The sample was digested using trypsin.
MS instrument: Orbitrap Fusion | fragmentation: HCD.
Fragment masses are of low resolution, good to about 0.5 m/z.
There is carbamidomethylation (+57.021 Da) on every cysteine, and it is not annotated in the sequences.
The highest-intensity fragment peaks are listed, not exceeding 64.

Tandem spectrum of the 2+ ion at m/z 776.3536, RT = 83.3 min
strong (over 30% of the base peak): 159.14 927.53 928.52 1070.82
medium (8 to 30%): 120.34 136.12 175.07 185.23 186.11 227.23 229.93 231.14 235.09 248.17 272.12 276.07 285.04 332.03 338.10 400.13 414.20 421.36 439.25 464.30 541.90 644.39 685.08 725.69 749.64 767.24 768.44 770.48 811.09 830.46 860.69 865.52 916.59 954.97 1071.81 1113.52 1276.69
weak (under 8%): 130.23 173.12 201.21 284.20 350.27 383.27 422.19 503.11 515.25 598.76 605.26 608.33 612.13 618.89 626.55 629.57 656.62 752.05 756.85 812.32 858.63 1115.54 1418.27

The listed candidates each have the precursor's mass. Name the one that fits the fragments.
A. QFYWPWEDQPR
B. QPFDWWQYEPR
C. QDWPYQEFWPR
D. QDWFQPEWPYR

Candidate A.

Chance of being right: 0.99
Explained peaks: y1 at 175.07 | y2 at 272.12 | y4 at 515.25 | y5 at 644.39 | y6 at 830.46 | y7 at 927.53 | y7^2+ at 464.30 | y8 at 1113.52 | y9 at 1276.69 | b2 at 276.07 | b3 at 439.25 | y3-17 at 383.27 | b3-18 at 421.36 | b4-17 at 608.33 | a2 at 248.17 | precursor-18^2+ at 767.24 | imm F at 120.34 | imm Y at 136.12 | imm W at 159.14 | y7 isotope at 928.52